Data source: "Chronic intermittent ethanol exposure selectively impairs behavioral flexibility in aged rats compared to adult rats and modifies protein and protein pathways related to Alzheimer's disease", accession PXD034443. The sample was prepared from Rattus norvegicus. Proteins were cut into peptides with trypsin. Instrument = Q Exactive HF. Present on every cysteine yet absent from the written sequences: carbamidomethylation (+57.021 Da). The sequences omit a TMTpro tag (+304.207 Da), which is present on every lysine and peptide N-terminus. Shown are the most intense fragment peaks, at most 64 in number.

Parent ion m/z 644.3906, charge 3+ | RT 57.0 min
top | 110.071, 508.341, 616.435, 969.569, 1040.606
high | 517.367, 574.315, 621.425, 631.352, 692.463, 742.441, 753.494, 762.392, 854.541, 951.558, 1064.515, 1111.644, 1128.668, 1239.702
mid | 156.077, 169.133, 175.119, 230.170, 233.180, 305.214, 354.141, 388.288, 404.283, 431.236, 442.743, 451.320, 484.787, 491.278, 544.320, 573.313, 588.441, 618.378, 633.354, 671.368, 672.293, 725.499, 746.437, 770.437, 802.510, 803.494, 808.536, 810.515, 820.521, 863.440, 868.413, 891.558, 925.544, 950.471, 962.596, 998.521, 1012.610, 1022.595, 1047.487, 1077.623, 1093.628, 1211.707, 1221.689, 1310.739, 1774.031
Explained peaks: 451.320: y1 +K | 508.341: y2 +G | 621.425: y3 +L | 692.463: y4 +A | 820.521: y5 +Q | 891.558: y6 +A | 962.596: y7 +A | 1077.623: y8 +D | 404.283: b1 +V | 517.367: b2 +L | 616.435: b3 +V | 753.494: b4 +H | 854.541: b5 +T | 969.569: b6 +D | 1040.606: b7 +A | 1111.644: b8 +A | 1239.702: b9 +Q | 1310.739: b10 +A | 803.494: y5-NH3 | 951.558: b6-H2O | 1022.595: b7-H2O | 1093.628: b8-H2O | 1221.689: b9-H2O | 588.441: a3 | 725.499: a4 | 1012.610: a7 | 1211.707: a9 | 354.141: int HTD | 110.071: Imm-H | 305.214: tag ion
Matches:
  VLVHTDAAQALGK - very strong, 99%
Formula: C74[13C]14H149N19[15N]4O24
Precursor error: +0.1 ppm
Share of listed intensity explained: 69%
Bonds covered: 12 of 12
Protein: Selenocysteine lyase (Scly, Q68FT9)
Location: 216-228
Observed mass: 1930.150 Da
Residues whose order the peaks leave open: none